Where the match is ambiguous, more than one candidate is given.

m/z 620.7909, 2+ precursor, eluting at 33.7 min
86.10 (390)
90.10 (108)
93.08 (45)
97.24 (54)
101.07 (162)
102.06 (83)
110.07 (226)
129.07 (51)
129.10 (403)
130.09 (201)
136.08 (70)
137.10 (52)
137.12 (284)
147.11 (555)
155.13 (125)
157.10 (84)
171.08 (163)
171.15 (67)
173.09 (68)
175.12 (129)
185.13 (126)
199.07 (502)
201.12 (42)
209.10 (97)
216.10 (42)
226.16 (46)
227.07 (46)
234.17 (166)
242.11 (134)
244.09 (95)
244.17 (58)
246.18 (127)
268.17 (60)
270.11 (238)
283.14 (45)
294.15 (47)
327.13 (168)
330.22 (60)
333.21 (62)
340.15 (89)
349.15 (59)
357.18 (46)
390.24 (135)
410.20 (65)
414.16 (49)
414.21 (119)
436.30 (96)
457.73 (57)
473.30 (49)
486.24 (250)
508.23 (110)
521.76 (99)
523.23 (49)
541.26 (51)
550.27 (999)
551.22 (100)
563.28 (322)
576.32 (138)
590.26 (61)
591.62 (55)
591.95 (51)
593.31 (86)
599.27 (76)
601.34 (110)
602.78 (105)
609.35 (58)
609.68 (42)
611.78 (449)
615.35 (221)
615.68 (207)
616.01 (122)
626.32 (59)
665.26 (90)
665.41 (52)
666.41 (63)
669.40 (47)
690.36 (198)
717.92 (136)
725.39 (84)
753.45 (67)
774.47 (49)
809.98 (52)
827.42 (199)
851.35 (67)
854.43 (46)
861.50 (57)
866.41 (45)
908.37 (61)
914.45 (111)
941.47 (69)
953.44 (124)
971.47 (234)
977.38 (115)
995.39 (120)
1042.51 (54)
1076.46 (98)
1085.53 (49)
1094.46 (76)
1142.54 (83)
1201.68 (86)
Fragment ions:
550.27  y11²⁺
147.11  y1
199.07  b2
611.78  parent-H2O²⁺
129.10  y1-H2O
486.24  y9²⁺
270.11  b3
971.47  y9
110.07  imm H
130.09  y1-NH3
827.42  y7
690.36  y6
327.13  b4
171.08  a2
101.07  int. GA-CO
576.32  y5
390.24  y4
242.11  a3
246.18  y2
995.39  b10
414.21  y7²⁺
977.38  b10-H2O
914.45  y8
551.22  b6
521.76  y10²⁺
1076.46  b11-H2O
665.26  b7
1094.46  b11
851.35  b8
333.21  y3
908.37  b9
457.73  y8²⁺
1042.51  y10
541.26  y11-H2O²⁺
129.07  int. GA
523.23  a6
414.16  b5
216.10  int. AGS
Top candidate: [Delta:H(2)C(2)]-DGAGSHNWGSVK
Confidence: 85%
Mods: an acetaldehyde adduct on the N-terminus; Calculated monoisotopic mass: 1239.5632 Da; Mass error: +3.2 ppm; Intensity explained: 55%; Protein: LD07162p (vig, Q9V426); Residues: 239-250; Neutral mass: 1239.567 Da

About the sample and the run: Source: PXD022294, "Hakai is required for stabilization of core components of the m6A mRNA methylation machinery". Sample from Drosophila melanogaster. Conditions of this sample: strain: S2R+; material: cells; silac mix: Hakai knockdown (heavy) vs lacZ control knockdown (light), forward. Proteolysis: trypsin. Data were collected with HCD fragmentation on Q Exactive Plus.